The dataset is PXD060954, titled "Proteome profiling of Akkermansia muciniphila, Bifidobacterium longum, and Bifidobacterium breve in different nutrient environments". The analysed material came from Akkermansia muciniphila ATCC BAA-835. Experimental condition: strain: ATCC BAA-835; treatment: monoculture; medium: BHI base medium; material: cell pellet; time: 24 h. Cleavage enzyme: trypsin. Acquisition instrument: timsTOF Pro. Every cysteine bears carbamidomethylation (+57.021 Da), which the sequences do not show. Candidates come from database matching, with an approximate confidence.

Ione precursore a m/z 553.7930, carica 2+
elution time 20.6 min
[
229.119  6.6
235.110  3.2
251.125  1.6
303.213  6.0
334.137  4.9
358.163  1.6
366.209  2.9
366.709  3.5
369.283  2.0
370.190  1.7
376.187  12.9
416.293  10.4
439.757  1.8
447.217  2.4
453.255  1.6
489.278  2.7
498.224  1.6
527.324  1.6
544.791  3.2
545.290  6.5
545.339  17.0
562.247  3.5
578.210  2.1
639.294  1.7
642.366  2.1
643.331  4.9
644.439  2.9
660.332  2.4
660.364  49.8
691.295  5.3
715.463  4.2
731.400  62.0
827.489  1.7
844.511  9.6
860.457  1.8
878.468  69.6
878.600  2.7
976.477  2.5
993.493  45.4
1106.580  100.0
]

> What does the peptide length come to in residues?
9 residues.

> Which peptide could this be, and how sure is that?
LDFADEIKR (confidence 99%)

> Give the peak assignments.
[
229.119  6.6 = b2
235.110  3.2 = none
251.125  1.6 = none
303.213  6.0 = y2
334.137  4.9 = DFA internal
358.163  1.6 = none
366.209  2.9 = y6++
366.709  3.5 = none
369.283  2.0 = none
370.190  1.7 = none
376.187  12.9 = b3
416.293  10.4 = y3
439.757  1.8 = none
447.217  2.4 = b4
453.255  1.6 = none
489.278  2.7 = none
498.224  1.6 = none
527.324  1.6 = y4-H2O
544.791  3.2 = precursor-H2O++
545.290  6.5 = precursor-NH3++
545.339  17.0 = y4
562.247  3.5 = b5
578.210  2.1 = none
639.294  1.7 = none
642.366  2.1 = y5-H2O
643.331  4.9 = y5-NH3
644.439  2.9 = none
660.332  2.4 = none
660.364  49.8 = y5
691.295  5.3 = b6
715.463  4.2 = none
731.400  62.0 = y6
827.489  1.7 = none
844.511  9.6 = none
860.457  1.8 = y7-H2O
878.468  69.6 = y7
878.600  2.7 = none
976.477  2.5 = y8-NH3
993.493  45.4 = y8
1106.580  100.0 = precursor
]

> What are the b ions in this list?
b2, b3, b4, b5 and b6.

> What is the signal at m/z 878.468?
The m/z 878.468 peak is y7, meaning the last 7 residues (FADEIKR), charge 1+.